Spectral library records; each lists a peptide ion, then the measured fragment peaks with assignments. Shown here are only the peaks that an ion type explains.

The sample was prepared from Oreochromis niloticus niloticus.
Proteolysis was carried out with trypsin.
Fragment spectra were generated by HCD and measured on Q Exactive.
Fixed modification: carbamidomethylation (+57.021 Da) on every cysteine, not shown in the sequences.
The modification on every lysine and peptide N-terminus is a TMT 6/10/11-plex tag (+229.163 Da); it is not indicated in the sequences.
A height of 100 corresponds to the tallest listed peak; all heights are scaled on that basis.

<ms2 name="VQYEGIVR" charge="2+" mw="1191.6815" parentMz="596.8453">
<m_z>102.0552 112.0871 136.0755 158.0923 175.1189 230.1698 257.1604 301.2433 329.2380 444.2924 457.2963 806.4232 864.4580 919.5069</m_z>
<int>7 8 17 14 59 100 10 9 10 11 10 17 7 8</int>
<assignment>"E immonium" "R-NH3 immonium" "Y immonium" "y1-NH3" "y1" "tag ion" "y2-NH3" "a1" "b1" "y4" "b2" "b5" "y7" "b6"</assignment>
</ms2>
Reliability: very strong, 99%

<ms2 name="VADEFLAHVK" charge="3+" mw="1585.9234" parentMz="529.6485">
<m_z>102.0551 110.0714 120.0808 181.1082 209.1030 209.1394 230.1698 237.1342 301.2434 306.7047 329.2381 342.2230 376.2753 400.2749 475.3439 515.3022 612.3968 616.3496 644.3450 683.4399 763.4147 791.4136 876.5028 904.4967 975.5336</m_z>
<int>5 100 53 5 11 10 37 7 4 20 7 3 65 4 48 25 28 6 41 10 9 34 4 14 12</int>
<assignment>"E immonium" "H immonium" "F immonium" "int(AH-CO)" "int(AH)" "int(HV-CO)" "tag ion" "int(HV)" "a1" "y3 2+" "b1" "y4 2+" "y1" "b2" "y2" "b3" "y3" "a4" "b4" "y4" "a5" "b5" "a6" "b6" "b7"</assignment>
</ms2>
Reliability: very strong, 99%

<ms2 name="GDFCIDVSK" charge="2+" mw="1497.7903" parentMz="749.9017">
<m_z>120.0808 230.1699 259.1966 287.1915 376.2753 389.1487 402.2182 463.3075 521.2924 549.2863 562.3760 677.4030 681.3229 709.3176 740.8962 790.4864 794.4067 822.4017 937.4278 950.5159 1036.4957 1097.5848 1123.5280</m_z>
<int>6 100 6 11 30 5 70 36 8 13 53 24 14 28 8 11 8 11 72 8 15 14 7</int>
<assignment>"F immonium" "tag ion" "a1" "b1" "y1" "int(CID)" "b2" "y2" "a3" "b3" "y3" "y4" "a4" "b4" "parent-H2O 2+" "y5" "a5" "b5" "b6" "y6" "b7" "y7" "b8"</assignment>
</ms2>
Reliability: very strong, 99%